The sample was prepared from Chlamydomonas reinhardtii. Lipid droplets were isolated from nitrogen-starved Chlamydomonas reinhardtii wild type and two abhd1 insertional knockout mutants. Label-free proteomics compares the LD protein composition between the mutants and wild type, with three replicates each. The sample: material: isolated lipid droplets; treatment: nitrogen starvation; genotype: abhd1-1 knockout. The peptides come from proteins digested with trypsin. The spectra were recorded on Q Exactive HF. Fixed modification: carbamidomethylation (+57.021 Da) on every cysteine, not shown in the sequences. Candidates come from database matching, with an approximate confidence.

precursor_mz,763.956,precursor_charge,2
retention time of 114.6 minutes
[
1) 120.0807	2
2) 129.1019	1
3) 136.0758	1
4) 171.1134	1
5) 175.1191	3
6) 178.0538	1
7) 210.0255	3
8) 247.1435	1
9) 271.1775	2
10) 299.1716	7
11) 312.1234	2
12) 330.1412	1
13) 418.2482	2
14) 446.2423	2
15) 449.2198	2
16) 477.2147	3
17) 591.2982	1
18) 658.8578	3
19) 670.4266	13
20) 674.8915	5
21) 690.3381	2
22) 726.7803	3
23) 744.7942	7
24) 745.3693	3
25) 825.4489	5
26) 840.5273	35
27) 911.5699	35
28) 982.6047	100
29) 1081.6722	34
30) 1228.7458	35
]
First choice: VAQFVAAGLPVVVTR - firm
Molecular formula: C71H119N19O18; Calculated mass: 1525.8980 Da; Bond coverage: 8 of 14; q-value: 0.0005
Peaks accounted for: 175.1191 -> y1 +R | 670.4266 -> y6 | 840.5273 -> y8 +GL | 911.5699 -> y9 +A | 982.6047 -> y10 +A | 1081.6722 -> y11 +V | 1228.7458 -> y12 +F | 171.1134 -> b2 +VA | 299.1716 -> b3 +Q | 446.2423 -> b4 +F | 271.1775 -> a3 | 418.2482 -> a4 | 247.1435 -> int. FV | 120.0807 -> F immonium